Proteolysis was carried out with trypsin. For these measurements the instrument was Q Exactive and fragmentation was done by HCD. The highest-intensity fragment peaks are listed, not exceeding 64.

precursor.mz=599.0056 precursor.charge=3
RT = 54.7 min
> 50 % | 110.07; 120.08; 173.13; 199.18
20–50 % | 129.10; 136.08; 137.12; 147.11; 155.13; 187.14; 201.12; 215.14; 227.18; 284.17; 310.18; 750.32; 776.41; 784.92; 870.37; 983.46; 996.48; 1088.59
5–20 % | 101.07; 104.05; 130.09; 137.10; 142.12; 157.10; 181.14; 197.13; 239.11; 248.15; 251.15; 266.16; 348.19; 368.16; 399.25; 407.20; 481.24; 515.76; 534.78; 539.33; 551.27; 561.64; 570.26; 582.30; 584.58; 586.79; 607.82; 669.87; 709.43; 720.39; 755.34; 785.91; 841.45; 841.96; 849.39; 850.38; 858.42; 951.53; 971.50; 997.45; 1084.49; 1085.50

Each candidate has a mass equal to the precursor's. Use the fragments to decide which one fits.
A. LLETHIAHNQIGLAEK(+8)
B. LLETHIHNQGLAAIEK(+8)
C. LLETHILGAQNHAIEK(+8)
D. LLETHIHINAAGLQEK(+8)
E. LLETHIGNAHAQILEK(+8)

It's B: LLETHIHNQGLAAIEK(+8). Matched b and y ions: 8 for A, 11 for B, 8 for C, 9 for D and 9 for E.

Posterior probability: 0.99
Explained peaks:
101.07 → Q immonium
110.07 → H immonium
137.12 → y1-H2O
155.13 → y1
199.18 → a2
227.18 → b2
266.16 → y2-H2O
284.17 → y2
368.16 → ETH internal
481.24 → LETH internal
534.78 → b9-H2O 2+
539.33 → y5
669.87 → y12 2+
709.43 → y7
720.39 → y13 2+
776.41 → y14-NH3 2+
784.92 → y14 2+
841.45 → y15 2+
841.96 → y15 2+ M+1
951.53 → y9
1088.59 → y10